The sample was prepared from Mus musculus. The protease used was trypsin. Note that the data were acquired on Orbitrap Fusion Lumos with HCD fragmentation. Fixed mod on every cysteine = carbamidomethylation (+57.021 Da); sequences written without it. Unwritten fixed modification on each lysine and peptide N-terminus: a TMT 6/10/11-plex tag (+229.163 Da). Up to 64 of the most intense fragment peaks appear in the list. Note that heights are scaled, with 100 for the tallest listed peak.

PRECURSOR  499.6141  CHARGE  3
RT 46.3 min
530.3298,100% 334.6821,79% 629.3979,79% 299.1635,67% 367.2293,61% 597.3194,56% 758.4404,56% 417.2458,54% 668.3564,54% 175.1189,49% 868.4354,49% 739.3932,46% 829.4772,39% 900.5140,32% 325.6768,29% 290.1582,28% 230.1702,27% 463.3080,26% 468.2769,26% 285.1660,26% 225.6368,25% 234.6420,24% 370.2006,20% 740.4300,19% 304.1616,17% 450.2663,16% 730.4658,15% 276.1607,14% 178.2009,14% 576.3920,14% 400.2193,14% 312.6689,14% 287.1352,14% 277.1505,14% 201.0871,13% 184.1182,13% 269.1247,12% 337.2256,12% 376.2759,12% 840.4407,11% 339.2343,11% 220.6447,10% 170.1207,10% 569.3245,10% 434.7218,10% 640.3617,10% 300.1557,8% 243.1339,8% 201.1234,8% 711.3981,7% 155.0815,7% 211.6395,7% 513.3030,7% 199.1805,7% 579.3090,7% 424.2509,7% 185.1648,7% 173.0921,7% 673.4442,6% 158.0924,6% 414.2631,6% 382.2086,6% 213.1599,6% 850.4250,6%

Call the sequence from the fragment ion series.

The uncharged mass of the precursor at m/z 499.6141 (3+) is 1495.820 Da.

The y ladder begins at 19.018 (water plus a proton) and is read from the C-terminus:
y1 175.1189: +156.1011 = R
y2 304.1616: +129.0427 = E
y3 417.2458: +113.0842 = L/I
y4 530.3298: +113.0840 = L/I
y5 629.3979: +99.0681 = V
y6 758.4404: +129.0425 = E
y7 829.4772: +71.0368 = A
y8 900.5140: +71.0368 = A
Mass difference, last y ion to MH+: 596.31 = a gap, not read here

b ladder from the N-terminus, baseline proton = 1.007:
b1 367.2293: +366.2220 = H with the terminal +229.16
b2 468.2769: +101.0476 = T
b3 597.3194: +129.0425 = E
b4 668.3564: +71.0370 = A
b5 739.3932: +71.0368 = A
b6 868.4354: +129.0422 = E

The peptide in the match is HTEAAEVLLER, at 1495.820 Da by calculation. The steps do not tell L from I, so the letters chosen there are not shown by the ladders.

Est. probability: 99%
Annotation: y1 175.1189, y2 304.1616, y3 417.2458, y4 530.3298, y5 629.3979, y6 758.4404, y7 829.4772, y8 900.5140, b1 367.2293, b1^2 184.1182, b2 468.2769, b2^2 234.6420, b3 597.3194, b3^2 299.1635, b4 668.3564, b4^2 334.6821, b5 739.3932, b5^2 370.2006, b6 868.4354, b6^2 434.7218, y1-NH3 158.0924, y2-NH3 287.1352, y3-NH3 400.2193, y4-NH3 513.3030, y6-H2O 740.4300, b2-H2O 450.2663, b2-H2O^2 225.6368, b3-H2O 579.3090, b3-H2O^2 290.1582, b4-H2O^2 325.6768, b6-H2O 850.4250, a1 339.2343, a3 569.3245, a4 640.3617, a5 711.3981, a6 840.4407, internal-EA-CO 173.0921, internal-VL-CO 185.1648, internal-EA 201.0871, internal-VL 213.1599, internal-LE 243.1339, internal-AEV 300.1557, intact tag 230.1702